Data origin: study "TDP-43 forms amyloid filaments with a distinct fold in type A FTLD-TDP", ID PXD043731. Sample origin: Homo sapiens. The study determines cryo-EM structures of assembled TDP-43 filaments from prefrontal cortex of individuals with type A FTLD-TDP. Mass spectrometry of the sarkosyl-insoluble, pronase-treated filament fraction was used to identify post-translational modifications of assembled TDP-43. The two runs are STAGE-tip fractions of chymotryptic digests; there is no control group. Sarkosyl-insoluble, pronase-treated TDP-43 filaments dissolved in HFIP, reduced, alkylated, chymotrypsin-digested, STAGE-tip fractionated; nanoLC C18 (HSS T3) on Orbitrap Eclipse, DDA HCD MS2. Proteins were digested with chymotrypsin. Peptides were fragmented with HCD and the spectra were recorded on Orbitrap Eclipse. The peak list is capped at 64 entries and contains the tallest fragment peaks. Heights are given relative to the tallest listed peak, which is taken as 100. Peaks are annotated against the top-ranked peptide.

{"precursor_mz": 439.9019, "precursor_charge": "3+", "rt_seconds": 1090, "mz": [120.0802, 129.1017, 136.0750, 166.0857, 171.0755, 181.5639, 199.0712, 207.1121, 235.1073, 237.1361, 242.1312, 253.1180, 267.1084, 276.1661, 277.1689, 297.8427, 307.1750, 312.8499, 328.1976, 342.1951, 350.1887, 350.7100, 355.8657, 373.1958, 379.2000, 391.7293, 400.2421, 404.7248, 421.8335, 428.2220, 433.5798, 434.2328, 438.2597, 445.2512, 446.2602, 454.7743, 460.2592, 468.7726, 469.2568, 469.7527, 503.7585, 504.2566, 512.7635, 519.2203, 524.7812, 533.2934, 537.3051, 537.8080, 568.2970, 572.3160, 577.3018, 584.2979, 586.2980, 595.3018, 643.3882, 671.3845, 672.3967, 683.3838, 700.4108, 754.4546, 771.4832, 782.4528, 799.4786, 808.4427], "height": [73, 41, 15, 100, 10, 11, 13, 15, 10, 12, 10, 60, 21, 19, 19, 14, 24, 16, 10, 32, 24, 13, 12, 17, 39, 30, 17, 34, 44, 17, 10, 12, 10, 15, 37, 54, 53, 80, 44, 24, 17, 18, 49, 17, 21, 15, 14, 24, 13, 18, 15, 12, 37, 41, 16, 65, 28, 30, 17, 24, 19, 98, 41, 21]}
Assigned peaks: y1 at 166.0857 | y2 at 253.1180 | y4 at 519.2203 | y10 2+ at 595.3018 | b6 at 700.4108 | b6 2+ at 350.7100 | b7 at 799.4786 | b7 2+ at 400.2421 | b8 2+ at 468.7726 | b9 2+ at 533.2934 | y2-H2O at 235.1073 | y10-H2O 2+ at 586.2980 | b6-NH3 at 683.3838 | b6-NH3 2+ at 342.1951 | b7-NH3 at 782.4528 | b7-NH3 2+ at 391.7293 | b8-NH3 2+ at 460.2592 | b9-NH3 2+ at 524.7812 | b10-NH3 2+ at 568.2970 | a7 at 771.4832 | int VH at 237.1361 | int HE at 267.1084 | immonium F at 120.0802
Likeliest peptide: KSRTQVVHESF
How sure: firm
Monoisotopic mass: 1316.6837 Da | Intensity explained: 48% | Source protein: Myelin-associated glycoprotein (MAG, P20916) | Protein positions: 75-85 | Protein's organism: Homo sapiens | Observed mass: 1316.684 Da | Residues whose order the peaks leave open: S2-V6